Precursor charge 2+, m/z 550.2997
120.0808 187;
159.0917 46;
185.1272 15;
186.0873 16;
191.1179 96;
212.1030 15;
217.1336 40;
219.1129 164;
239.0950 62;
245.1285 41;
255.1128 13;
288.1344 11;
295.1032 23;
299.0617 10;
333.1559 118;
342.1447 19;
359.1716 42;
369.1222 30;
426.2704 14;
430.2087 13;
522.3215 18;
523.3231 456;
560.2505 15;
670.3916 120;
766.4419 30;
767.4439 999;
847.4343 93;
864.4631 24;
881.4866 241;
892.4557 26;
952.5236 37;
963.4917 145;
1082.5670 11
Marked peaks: 767.44 = y(7), 523.32 = y(5), 881.49 = y(8), 120.08 = imm F, 219.11 = b(2), 670.39 = y(6), 333.16 = b(3), 191.12 = a(2), 359.17 = internal-NPF, 245.13 = internal-PF, 217.13 = internal-PF-CO, 952.52 = y(9), 864.46 = y(8)-NH3, 186.09 = internal-AN, 212.10 = internal-NP, 185.13 = y(1), 560.25 = b(5)-NH3, 426.27 = y(4), 430.21 = b(4)
Interpretation: FANPFPAAVR(+10.01) - near certain, 99%
Mods: a heavy SILAC label on R10; Molecular formula: C46[13C]6H76N10[15N]4O12; Theoretical neutral mass: 1098.5850 Da; Precursor error: -0.1 ppm; Protein match: Propionyl-CoA carboxylase beta chain, mitochondrial (PCCB, P05166); Species: Homo sapiens; Observed mass: 1098.585 Da

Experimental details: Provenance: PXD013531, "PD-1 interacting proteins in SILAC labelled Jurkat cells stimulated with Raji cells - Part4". Taxonomy: Homo sapiens. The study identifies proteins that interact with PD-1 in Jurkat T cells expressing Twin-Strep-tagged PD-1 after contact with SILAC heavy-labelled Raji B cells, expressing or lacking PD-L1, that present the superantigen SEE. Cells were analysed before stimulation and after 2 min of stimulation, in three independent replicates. Sample conditions: strain: Jurkat T cells with heavy-labelled Raji B cells; material: PD-1-OST affinity-purified complexes from cell lysate; extract: Strep-Tactin affinity purification. Digest: trypsin. Instrument | Orbitrap Fusion Lumos. Where isotope peaks gave a fragment's charge, it was converted to its singly charged m/z.